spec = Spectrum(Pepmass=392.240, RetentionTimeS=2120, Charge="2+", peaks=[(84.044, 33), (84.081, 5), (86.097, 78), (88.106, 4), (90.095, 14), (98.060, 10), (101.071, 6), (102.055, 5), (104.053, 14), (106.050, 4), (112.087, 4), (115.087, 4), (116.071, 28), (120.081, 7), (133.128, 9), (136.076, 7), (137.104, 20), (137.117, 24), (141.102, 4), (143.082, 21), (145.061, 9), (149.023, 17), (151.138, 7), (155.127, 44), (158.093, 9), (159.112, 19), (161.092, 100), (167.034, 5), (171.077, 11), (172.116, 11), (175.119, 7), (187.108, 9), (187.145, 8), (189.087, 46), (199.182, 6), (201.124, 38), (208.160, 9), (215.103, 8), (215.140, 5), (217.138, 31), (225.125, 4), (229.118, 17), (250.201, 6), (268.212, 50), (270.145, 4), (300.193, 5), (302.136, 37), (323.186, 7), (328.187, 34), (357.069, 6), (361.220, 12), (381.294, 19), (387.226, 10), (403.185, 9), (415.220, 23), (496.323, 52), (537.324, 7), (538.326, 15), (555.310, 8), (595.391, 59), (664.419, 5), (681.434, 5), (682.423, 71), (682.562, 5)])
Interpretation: TSVDILK(+8)
Match confidence: 65%
Alternative assignments: TSVDIIK(+8) - 35%
The sequence fits with Ile and with Leu.
Measured neutral mass: 782.465 Da
Assigned peaks (first sequence): 161.092 -> a2, 86.097 -> Imm-L/I, 682.423 -> y6, 595.391 -> y5, 496.323 -> y4, 268.212 -> y2, 189.087 -> b2, 155.127 -> y1, 201.124 -> internal DI-CO, 302.136 -> internal SVD, 328.187 -> internal VDI, 137.117 -> y1-H2O, 415.220 -> internal SVDI, 381.294 -> y3, 159.112 -> internal SV-CO, 229.118 -> internal DI, 171.077 -> b2-H2O, 187.108 -> internal SV, 403.185 -> b4, 215.103 -> internal VD, 250.201 -> y2-H2O, 664.419 -> y6-H2O, 270.145 -> b3-H2O

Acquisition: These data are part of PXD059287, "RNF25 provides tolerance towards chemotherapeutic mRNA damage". organism=Homo sapiens. Sample details: strain: HAP1; material: cells; dose: 5 µM; time: 4 hours; extract: diGly (ubiquitin remnant) peptide enrichment. Cleavage enzyme: trypsin. These are HCD spectra acquired on Q Exactive Plus.